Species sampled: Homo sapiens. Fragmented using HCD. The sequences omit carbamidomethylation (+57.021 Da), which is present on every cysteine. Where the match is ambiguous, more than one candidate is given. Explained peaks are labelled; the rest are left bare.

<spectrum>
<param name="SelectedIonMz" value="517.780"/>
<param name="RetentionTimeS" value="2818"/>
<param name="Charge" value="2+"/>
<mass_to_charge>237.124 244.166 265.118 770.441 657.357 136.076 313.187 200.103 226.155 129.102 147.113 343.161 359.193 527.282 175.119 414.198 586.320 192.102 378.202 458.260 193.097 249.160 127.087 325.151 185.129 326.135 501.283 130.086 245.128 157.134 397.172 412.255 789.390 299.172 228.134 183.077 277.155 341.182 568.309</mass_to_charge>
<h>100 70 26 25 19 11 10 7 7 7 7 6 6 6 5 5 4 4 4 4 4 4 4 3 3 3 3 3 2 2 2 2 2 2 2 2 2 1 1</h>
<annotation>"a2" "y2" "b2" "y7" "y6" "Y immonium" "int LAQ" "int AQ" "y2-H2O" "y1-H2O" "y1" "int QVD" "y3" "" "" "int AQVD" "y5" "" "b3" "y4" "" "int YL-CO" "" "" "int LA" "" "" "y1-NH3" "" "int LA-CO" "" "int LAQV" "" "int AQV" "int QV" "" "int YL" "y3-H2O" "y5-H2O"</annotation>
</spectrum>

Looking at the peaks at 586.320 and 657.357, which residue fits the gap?
That is a gap of 71.037, so it matches alanine (A) (residue mass 71.037).

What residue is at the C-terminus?
K (lysine).

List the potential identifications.
TYLAQVDPK
Confidence: almost certain

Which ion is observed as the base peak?
m/z 237.124 = a2; the first 2 residues (TY), charge 1+, minus CO.

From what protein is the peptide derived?
START domain-containing protein 10 (STARD10, Q9Y365), residues 184 to 192.

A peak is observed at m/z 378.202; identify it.
The peak at m/z 378.202 comes from b3, that is, the first 3 residues (TYL), charge 1+.